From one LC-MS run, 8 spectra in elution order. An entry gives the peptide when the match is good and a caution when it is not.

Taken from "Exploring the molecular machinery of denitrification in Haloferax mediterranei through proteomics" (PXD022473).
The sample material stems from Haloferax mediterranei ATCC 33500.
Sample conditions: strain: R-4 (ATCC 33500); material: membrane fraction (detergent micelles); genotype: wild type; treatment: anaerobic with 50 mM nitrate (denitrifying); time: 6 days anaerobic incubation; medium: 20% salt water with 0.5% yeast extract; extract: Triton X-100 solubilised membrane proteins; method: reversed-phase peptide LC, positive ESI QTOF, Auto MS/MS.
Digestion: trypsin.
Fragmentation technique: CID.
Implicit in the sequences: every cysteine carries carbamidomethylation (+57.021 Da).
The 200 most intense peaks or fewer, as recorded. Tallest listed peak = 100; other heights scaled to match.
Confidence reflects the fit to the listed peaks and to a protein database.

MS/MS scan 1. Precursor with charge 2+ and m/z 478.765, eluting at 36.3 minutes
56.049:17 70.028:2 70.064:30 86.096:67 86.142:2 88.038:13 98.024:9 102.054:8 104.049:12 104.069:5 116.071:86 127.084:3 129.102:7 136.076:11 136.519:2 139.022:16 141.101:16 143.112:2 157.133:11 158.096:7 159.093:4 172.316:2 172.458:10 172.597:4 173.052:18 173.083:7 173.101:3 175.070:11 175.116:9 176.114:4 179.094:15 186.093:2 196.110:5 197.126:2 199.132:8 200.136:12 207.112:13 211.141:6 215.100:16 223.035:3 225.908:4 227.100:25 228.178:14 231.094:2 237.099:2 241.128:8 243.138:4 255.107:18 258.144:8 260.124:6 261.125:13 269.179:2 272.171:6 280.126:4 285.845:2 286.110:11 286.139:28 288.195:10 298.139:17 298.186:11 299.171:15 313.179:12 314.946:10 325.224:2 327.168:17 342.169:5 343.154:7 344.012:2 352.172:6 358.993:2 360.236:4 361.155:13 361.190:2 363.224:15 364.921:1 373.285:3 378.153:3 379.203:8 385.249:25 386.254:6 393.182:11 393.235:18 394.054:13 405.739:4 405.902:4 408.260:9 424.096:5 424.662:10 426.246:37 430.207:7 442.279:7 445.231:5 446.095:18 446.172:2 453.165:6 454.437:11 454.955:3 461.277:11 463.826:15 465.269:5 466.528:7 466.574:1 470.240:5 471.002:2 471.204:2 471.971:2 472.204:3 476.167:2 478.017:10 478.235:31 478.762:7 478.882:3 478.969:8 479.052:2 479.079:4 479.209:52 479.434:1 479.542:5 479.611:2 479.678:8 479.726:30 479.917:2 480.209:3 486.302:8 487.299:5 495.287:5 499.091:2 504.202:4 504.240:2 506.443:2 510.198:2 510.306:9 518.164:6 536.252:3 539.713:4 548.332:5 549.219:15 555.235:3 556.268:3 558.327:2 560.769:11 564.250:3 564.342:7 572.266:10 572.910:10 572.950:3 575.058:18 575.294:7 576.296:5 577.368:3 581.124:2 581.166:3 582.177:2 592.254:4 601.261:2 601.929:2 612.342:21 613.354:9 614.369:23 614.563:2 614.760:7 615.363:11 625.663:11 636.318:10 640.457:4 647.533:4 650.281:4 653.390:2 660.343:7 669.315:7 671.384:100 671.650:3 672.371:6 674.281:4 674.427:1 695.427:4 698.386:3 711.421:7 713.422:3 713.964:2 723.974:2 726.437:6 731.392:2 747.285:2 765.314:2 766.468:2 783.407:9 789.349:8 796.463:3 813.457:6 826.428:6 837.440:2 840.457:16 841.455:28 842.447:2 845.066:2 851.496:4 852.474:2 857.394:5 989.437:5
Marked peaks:
y1 +R: 175.116
y3 +PL: 385.249
y4 +T: 486.302
y5 +Q: 614.369
y6 +G: 671.384
b2 +DG: 173.052
b3 +L: 286.139
b4 +G: 343.154
b6 +QT: 572.266
b7 +P: 669.315
y1-NH3: 158.096
y5-NH3^2: 299.171
y7-H2O: 766.468
b6-NH3: 555.235
a1: 88.038
a3: 258.144
prec-NH3^2: 470.240
prec^2: 478.762
internal QTP: 327.168
imm P: 70.064
imm L/I: 86.096
y3+i: 386.254
Candidate: DGLGQTPLR, probability 99%
Modifications: none
Elemental formula: C40H69N13O14
Calculated mass: 955.5087 Da
Bond coverage: 7 of 8

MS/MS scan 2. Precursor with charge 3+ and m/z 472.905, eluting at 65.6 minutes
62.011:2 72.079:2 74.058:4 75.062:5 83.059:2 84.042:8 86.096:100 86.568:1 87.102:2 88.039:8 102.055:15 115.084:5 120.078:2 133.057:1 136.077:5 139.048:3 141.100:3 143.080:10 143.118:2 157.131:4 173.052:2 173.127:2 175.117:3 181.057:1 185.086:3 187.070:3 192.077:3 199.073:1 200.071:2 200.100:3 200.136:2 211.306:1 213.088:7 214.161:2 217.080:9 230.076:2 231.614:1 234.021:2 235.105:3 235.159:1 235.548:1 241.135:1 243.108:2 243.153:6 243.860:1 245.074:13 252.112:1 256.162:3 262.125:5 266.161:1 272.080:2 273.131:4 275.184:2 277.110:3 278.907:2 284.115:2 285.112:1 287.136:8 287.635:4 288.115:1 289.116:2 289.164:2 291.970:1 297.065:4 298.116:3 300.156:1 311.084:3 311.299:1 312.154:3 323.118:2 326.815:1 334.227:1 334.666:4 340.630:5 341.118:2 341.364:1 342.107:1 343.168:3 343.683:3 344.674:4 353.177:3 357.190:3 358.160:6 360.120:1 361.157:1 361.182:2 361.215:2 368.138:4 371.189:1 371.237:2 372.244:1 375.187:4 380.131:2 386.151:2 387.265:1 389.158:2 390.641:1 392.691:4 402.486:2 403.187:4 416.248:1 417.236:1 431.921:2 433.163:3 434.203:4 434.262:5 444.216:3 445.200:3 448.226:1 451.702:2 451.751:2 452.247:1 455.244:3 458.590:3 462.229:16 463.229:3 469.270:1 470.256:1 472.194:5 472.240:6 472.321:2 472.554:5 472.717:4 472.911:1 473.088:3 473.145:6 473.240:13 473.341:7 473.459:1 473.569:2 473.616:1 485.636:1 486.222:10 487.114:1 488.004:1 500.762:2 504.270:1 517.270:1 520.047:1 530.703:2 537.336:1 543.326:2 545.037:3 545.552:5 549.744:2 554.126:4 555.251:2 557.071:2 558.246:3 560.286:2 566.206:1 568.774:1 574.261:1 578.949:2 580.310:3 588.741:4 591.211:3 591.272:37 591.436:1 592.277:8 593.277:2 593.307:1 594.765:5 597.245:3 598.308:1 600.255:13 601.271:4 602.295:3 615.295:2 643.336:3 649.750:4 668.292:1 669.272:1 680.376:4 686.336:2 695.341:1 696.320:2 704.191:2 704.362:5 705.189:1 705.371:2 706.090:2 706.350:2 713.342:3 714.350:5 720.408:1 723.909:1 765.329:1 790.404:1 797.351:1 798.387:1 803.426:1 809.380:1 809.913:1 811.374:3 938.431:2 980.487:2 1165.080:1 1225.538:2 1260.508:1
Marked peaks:
y1 +R: 175.117
y3 +GE: 361.182
y4 +T: 462.229
y4^2: 231.614
y5 +E: 591.272
y6 +I: 704.362
b2 +DE: 245.074
b3 +I: 358.160
b4 +Q: 486.222
b5 +N: 600.255
b6 +L: 713.342
y2-NH3: 287.136
y3-H2O: 343.168
y4-H2O: 444.216
y4-NH3: 445.200
y6-H2O: 686.336
y6-H2O^2: 343.683
b6-H2O: 695.341
b6-NH3: 696.320
b8-NH3: 938.431
b11-NH3: 1225.538
a1: 88.039
a2: 217.080
internal GE: 187.070
internal QN: 243.108
internal EIQ: 371.189
internal NLIE: 470.256
imm T: 74.058
imm L/I: 86.096
imm E: 102.055
y4+i: 463.229
y5+i: 592.277
y5+2i: 593.277
y6+i: 705.371
Candidate: DEIQNLIETGER, probability 99%
Modifications: none
Elemental formula: C58H97N17O24
Calculated mass: 1415.6892 Da
Bond coverage: 9 of 11

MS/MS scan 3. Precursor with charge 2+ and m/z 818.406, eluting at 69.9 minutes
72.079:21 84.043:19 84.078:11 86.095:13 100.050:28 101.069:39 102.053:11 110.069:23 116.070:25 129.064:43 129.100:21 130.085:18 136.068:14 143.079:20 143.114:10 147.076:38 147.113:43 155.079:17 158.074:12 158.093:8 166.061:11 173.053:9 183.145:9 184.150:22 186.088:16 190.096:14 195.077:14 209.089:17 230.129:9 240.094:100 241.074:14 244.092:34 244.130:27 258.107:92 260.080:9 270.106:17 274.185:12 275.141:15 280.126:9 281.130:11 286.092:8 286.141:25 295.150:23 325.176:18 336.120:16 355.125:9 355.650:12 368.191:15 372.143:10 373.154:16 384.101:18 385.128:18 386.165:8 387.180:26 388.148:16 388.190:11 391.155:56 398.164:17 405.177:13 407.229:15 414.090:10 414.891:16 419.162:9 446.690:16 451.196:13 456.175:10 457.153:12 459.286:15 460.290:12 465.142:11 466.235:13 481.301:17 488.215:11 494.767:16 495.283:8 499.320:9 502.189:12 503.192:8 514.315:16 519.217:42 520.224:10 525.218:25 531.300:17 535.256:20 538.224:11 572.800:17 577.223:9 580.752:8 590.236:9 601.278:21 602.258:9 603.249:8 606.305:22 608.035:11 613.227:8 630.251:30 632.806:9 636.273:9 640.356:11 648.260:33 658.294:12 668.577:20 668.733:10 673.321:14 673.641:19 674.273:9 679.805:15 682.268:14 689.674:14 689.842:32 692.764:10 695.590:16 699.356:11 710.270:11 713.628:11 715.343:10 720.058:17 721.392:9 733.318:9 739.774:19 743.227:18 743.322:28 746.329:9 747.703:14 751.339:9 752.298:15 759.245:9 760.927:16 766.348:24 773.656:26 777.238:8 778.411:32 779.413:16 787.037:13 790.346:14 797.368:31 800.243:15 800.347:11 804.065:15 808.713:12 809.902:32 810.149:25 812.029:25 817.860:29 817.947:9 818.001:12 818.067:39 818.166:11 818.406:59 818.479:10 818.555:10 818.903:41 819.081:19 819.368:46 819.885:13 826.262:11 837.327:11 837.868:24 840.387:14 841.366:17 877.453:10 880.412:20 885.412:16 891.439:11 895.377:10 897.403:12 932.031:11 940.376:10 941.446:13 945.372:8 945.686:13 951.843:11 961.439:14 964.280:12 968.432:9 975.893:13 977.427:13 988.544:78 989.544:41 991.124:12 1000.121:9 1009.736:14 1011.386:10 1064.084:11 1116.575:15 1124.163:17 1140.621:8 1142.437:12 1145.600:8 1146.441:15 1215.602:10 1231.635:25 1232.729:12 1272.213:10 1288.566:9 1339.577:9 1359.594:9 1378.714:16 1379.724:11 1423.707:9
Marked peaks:
y1 +K: 147.113
y4 +QAI: 459.286
y6 +DF: 721.392
y7 +G: 778.411
y9 +PI: 988.544
y9^2: 494.767
y11 +DQ: 1231.635
y12 +F: 1378.714
y12^2: 689.842
b2 +EQ: 258.107
b3 +F: 405.177
b5 +DQ: 648.260
y1-NH3: 130.085
b2-H2O: 240.094
b3-NH3: 388.148
b4-H2O: 502.189
b5-H2O: 630.251
b7-H2O: 840.387
b7-NH3: 841.366
b8-H2O: 897.403
b11-NH3: 1288.566
b12-NH3: 1359.594
a1: 102.053
prec-NH3^2: 809.902
prec^2: 818.406
internal IGD: 286.141
internal FDQP: 488.215
internal QFDQ: 519.217
imm E-H2O: 84.043
imm L/I: 86.095
b4-H2O+i: 503.192
internal QFDQ+i: 520.224
y7+i: 779.413
prec^2+i: 818.903
y9+i: 989.544
y12+i: 1379.724
Candidate: EQFDQPIGDFQAIK, probability 90%
Modifications: none
Elemental formula: C74H110N18O24
Calculated mass: 1634.7940 Da
Bond coverage: 7 of 13

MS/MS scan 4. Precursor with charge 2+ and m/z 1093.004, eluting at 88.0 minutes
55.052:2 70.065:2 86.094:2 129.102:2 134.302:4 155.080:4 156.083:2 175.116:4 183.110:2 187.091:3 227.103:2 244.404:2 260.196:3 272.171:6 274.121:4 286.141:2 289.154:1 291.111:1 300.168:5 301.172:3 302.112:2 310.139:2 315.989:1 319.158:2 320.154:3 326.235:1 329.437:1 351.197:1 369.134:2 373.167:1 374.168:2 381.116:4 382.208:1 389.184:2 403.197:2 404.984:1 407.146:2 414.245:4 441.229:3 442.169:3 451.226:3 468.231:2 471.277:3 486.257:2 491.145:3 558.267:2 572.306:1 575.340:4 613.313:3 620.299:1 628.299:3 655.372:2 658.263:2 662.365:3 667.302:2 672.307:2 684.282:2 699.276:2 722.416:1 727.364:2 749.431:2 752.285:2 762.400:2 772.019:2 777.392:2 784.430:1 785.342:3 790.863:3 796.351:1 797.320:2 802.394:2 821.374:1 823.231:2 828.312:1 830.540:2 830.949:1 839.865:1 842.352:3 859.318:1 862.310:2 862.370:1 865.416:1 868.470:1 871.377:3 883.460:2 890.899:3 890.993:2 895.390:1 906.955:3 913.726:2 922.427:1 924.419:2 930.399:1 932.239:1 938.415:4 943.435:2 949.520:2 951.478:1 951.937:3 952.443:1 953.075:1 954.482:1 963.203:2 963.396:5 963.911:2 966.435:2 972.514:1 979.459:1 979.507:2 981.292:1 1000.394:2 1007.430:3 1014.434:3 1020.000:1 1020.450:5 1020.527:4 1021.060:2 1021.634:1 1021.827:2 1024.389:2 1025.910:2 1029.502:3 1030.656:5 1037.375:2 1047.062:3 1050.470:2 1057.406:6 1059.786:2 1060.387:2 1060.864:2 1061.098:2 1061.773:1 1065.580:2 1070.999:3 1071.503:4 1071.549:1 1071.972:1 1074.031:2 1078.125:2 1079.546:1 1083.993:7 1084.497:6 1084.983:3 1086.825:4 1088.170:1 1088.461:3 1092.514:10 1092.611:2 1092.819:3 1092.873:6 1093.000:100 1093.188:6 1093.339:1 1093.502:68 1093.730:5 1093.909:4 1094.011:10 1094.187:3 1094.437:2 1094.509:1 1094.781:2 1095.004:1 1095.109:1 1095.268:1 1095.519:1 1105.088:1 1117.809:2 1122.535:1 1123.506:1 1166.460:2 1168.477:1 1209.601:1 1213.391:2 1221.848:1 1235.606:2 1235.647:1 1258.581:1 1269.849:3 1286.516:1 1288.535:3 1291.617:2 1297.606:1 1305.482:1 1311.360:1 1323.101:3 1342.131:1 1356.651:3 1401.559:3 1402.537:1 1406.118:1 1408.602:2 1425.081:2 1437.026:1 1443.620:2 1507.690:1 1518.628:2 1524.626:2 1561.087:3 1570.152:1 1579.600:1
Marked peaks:
y1 +R: 175.116
y3 +EF: 451.226
y5 +TD: 667.302
y6 +E: 796.351
y10: 1122.535
y11 +L: 1235.647
b4: 373.167
b5 +I: 486.257
b7 +EG: 672.307
prec-H2O^2: 1083.993
imm L/I: 86.094
prec-H2O^2+i: 1084.497
Candidate: SGVEIEGDYLGLGVETDEFR, probability 60%; or another sequence or form, probability 40%

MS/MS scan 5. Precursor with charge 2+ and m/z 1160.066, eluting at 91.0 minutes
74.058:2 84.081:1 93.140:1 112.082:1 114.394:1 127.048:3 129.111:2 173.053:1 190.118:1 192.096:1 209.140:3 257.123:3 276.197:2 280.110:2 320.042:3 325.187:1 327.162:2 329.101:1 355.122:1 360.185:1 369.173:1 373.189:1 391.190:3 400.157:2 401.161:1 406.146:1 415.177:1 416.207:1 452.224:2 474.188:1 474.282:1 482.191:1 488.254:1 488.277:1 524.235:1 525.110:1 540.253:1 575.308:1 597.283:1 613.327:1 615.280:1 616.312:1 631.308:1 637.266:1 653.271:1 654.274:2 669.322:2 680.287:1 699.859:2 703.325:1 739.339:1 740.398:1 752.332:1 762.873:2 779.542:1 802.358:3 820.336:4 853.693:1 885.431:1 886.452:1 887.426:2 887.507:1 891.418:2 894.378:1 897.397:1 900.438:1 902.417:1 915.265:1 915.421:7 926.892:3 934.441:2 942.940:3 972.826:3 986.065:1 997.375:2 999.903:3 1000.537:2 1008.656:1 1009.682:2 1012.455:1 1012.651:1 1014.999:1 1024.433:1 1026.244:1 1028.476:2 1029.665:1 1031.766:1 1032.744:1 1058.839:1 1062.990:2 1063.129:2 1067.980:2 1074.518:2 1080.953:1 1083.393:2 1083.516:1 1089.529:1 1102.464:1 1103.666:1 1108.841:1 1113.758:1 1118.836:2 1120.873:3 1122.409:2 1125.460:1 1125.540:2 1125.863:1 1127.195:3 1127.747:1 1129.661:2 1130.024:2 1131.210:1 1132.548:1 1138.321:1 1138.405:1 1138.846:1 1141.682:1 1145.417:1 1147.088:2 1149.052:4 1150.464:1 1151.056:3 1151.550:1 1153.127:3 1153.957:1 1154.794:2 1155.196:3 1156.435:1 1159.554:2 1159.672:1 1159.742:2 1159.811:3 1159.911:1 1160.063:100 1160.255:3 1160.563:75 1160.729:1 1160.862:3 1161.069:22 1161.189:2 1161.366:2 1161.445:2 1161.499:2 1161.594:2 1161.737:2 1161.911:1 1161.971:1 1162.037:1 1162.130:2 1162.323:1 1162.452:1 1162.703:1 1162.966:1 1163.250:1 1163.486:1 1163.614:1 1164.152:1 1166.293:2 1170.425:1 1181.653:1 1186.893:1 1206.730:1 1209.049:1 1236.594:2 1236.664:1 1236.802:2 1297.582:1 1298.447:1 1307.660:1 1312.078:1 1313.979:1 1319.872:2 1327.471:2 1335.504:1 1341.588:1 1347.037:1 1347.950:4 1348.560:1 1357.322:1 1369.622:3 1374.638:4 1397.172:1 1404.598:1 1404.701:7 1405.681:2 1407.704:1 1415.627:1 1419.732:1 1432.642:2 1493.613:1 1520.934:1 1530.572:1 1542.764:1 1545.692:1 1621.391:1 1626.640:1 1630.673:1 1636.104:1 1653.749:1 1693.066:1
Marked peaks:
y3 +ESR: 391.190
y5 +AL: 575.308
y8 +LQA: 887.507
y10 +SD: 1089.529
y11 +F: 1236.594
y12 +A: 1307.660
y13 +P: 1404.701
y16^2 +EVH: 885.431
y17^2 +D: 942.940
b8: 915.421
b9 +P: 1012.455
b10 +A: 1083.516
b13 +FSD: 1432.642
b14 +L: 1545.692
y3-H2O: 373.189
y14-NH3^2: 762.873
y17-NH3^2: 934.441
b3-H2O: 360.185
b8-H2O: 897.397
prec-H2O^2: 1151.056
prec^2: 1160.063
imm R: 129.111
prec-H2O^2+i: 1151.550
prec^2+i: 1160.563
prec^2+2i: 1161.069
Candidate: YTLGDEVHPAFSDLQAALESR, probability 90%
Modifications: none
Elemental formula: C102H155N27O35
Calculated mass: 2318.1179 Da
Bond coverage: 10 of 20

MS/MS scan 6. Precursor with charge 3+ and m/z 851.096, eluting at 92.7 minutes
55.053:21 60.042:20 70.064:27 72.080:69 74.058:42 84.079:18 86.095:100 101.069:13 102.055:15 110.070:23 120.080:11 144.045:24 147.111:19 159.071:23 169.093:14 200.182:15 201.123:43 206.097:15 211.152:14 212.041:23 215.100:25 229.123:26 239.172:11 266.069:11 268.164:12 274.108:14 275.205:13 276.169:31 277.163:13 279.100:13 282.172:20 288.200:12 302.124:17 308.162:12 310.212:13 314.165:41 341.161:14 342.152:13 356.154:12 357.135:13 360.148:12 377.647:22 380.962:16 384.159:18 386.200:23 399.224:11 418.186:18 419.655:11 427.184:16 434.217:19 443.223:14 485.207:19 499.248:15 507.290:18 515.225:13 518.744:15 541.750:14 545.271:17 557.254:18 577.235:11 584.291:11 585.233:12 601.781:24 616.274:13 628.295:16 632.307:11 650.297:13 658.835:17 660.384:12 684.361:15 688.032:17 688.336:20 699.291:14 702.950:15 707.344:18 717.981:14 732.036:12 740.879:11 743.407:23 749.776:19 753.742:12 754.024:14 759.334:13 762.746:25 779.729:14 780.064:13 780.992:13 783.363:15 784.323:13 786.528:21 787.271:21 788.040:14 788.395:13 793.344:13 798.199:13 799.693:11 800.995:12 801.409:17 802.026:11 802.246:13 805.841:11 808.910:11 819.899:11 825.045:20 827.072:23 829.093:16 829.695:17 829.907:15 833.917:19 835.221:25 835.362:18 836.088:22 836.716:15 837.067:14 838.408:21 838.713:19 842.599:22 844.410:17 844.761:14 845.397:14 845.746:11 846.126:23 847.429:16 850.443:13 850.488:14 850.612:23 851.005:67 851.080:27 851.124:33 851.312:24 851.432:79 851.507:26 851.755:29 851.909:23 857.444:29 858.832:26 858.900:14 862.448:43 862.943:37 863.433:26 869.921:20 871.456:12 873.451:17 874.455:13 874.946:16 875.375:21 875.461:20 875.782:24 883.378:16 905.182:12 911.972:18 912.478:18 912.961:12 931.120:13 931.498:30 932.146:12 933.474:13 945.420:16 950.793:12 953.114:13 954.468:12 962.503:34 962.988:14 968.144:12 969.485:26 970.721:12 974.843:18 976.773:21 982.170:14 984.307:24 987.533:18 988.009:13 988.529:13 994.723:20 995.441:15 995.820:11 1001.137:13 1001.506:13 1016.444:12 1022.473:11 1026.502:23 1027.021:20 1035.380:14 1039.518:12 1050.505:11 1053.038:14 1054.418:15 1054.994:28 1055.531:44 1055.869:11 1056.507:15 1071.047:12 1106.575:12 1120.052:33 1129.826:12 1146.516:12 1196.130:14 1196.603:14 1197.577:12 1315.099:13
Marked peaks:
y9: 969.485
y13^2: 684.361
y14^2 +L: 740.879
y16^2 +DA: 833.917
y17^2 +G: 862.448
y18^2 +V: 911.972
y19^2 +T: 962.503
y21^2 +GA: 1026.502
y24^3 +VEG: 779.729
b2 +VD: 215.100
b3 +V: 314.165
b4 +E: 443.223
b6 +GG: 557.254
b7 +A: 628.295
internal DALV: 399.224
imm P: 70.064
imm V: 72.080
imm L/I: 86.095
imm E: 102.055
imm H: 110.070
y24^3+i: 780.064
y17^2+i: 862.943
y18^2+i: 912.478
Candidate: VDVEGGATVGDALDALVGSHPSLESR, probability 90%
Modifications: none
Elemental formula: C107H175N31O41
Calculated mass: 2550.2562 Da
Bond coverage: 12 of 25

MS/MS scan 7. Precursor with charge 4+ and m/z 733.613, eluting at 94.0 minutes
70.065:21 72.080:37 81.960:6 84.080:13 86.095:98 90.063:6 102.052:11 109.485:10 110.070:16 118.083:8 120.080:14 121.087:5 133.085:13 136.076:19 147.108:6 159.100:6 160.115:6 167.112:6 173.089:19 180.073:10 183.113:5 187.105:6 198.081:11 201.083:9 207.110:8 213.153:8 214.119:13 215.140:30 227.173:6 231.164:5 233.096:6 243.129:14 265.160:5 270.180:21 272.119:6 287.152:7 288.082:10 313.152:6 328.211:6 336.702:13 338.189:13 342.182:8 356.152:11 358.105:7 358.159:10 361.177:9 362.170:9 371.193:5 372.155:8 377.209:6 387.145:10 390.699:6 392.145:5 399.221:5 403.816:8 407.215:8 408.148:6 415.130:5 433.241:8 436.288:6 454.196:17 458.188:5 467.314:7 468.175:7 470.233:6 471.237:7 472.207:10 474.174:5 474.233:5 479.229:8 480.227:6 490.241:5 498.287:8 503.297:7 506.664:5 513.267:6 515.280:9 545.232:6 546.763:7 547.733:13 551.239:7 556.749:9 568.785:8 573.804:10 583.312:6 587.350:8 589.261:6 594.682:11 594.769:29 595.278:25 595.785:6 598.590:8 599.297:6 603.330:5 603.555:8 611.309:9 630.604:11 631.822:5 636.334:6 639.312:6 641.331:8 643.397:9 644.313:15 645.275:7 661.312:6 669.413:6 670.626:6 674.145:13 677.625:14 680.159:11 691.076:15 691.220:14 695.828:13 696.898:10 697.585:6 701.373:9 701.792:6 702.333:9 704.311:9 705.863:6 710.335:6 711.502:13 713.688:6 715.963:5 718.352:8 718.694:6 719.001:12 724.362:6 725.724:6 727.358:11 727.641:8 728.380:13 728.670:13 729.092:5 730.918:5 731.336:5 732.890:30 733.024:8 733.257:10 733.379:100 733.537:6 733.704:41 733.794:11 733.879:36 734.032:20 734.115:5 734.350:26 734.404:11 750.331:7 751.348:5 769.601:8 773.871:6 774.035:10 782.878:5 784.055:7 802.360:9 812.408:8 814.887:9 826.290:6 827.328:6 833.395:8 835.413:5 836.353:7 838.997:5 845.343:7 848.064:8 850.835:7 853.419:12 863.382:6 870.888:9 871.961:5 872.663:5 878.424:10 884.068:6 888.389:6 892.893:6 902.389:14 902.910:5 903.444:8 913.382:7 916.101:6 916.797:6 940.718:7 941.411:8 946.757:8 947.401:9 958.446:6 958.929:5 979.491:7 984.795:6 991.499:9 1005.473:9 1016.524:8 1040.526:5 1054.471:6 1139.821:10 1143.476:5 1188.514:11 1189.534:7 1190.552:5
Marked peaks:
y3 +TTR: 377.209
y5 +FD: 639.312
y7 +SH: 863.382
y10 +PNN: 1188.514
y10^2: 594.769
y11^2 +V: 644.313
y13^2 +DV: 751.348
y17^2: 958.446
b4: 372.155
b9: 903.444
b10 +L: 1016.524
y4-H2O: 474.233
y16-H2O^2: 892.893
b5-NH3: 454.196
prec-H2O^4: 729.092
internal GVL: 270.180
internal DGD: 288.082
internal LED: 358.159
internal VLYG: 433.241
imm P: 70.065
imm V: 72.080
imm L/I: 86.095
imm H: 110.070
imm F: 120.080
imm Y: 136.076
Candidate: GAENVLYGVLLEDGDVVPNNSHFDTTR, probability 60%; or another sequence or form, probability 40%

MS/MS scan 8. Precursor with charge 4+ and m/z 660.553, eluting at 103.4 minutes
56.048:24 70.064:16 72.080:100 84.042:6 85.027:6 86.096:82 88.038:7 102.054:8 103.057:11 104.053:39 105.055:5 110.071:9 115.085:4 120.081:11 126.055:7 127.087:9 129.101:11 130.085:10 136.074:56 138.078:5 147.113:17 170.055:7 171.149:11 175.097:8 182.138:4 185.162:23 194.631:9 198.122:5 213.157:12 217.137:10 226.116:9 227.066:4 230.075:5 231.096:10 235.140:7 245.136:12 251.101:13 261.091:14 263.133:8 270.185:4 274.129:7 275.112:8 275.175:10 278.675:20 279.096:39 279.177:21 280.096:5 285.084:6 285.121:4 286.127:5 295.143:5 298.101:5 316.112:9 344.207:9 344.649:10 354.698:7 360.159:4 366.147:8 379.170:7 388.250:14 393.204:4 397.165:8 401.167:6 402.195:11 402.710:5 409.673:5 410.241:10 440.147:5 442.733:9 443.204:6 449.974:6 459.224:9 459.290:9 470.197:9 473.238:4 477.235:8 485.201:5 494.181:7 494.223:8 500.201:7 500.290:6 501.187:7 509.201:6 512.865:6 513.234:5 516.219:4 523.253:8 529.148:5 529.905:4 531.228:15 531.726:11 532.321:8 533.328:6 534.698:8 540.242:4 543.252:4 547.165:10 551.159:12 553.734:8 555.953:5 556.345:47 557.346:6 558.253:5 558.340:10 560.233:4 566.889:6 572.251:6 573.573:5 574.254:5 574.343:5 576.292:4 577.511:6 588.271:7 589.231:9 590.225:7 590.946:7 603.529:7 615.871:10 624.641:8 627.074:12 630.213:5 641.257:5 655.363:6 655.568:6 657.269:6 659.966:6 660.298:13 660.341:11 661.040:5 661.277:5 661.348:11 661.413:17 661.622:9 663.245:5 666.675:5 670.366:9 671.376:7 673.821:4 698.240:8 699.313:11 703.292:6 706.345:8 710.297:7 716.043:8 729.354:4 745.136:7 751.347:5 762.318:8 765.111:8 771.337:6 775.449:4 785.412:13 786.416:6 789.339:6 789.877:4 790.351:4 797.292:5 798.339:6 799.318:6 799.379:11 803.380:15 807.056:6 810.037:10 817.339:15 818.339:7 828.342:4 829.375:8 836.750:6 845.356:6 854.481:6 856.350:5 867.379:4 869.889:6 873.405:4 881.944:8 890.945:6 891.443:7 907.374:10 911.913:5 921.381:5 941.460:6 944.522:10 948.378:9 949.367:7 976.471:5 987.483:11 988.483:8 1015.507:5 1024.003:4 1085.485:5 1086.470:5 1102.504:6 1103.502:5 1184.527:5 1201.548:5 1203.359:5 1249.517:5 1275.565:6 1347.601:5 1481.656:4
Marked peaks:
y1 +K: 147.113
y2 +Q: 275.175
y3 +L: 388.250
y3^2: 194.631
y4 +A: 459.290
y5 +P: 556.345
y5^2: 278.675
y7 +ND: 785.412
y7^2: 393.204
y9 +SD: 987.483
y10 +D: 1102.504
y11 +V: 1201.548
y14^2 +VDY: 789.877
y16^2 +ML: 911.913
b6: 589.231
b8 +VE: 817.339
b9 +M: 948.378
b12 +LVD: 1275.565
y1-H2O: 129.101
y1-NH3: 130.085
y10-NH3: 1085.485
y11-NH3: 1184.527
y12-NH3: 1347.601
y12-H2O^2: 673.821
b8-H2O: 799.318
a8: 789.339
internal EEG-H2O: 298.101
internal EEG: 316.112
internal VEM: 360.159
internal AAEE: 401.167
internal PALQ: 410.241
internal MLVD: 459.224
internal VDYV: 477.235
imm P: 70.064
imm V: 72.080
imm L/I: 86.096
imm D: 88.038
imm E: 102.054
imm M: 104.053
imm Y: 136.074
y5+i: 557.346
y7+i: 786.416
b8+i: 818.339
y9+i: 988.483
y10+i: 1103.502
Candidate: MAAEEGVEMLVDYVDSDNDPALQK, probability 99%
Modifications: none
Elemental formula: C111H175N27O43S2
Calculated mass: 2638.1778 Da
Bond coverage: 14 of 23